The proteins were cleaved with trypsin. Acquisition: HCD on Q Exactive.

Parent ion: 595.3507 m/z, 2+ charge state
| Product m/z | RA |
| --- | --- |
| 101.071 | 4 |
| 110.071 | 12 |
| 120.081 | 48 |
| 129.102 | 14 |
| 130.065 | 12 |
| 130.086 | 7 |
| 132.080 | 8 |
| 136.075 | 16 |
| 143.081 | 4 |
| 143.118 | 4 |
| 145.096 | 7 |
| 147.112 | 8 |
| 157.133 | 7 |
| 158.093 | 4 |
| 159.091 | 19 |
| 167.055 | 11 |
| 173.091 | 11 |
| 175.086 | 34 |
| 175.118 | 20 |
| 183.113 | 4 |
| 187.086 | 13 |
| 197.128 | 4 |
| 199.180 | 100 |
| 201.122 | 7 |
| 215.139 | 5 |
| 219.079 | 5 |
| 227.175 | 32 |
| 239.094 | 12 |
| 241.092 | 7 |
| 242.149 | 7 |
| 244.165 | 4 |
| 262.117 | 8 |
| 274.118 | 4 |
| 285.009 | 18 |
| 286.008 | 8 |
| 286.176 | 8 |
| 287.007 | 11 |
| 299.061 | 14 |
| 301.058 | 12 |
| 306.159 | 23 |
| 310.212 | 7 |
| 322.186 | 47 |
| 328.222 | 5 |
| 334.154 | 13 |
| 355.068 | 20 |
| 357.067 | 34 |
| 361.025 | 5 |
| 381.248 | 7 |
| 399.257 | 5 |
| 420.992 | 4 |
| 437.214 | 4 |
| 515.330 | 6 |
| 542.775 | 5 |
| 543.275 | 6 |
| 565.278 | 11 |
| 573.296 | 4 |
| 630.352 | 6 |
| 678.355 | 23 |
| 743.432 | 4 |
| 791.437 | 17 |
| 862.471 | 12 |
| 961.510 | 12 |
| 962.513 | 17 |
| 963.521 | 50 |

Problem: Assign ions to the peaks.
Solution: 101.071 imm(Q); 120.081 imm(F); 145.096 internal TA-CO; 158.093 y1-NH3; 173.091 internal TA; 175.118 y1; 197.128 internal IT-H2O; 199.180 a2; 215.139 internal IT; 227.175 b2; 242.149 internal LQ; 286.176 internal ITA; 310.212 b3-H2O; 322.186 y2; 328.222 b3; 381.248 b4-H2O; 399.257 b4; 437.214 y3; 678.355 y5; 791.437 y6; 862.471 y7; 963.521 y8

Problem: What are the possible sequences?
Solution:
* LITAILQDFR - 99%

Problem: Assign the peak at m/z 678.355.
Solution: The identity of the m/z 678.355 peak is y5: the last 5 residues (LQDFR), charge 1+.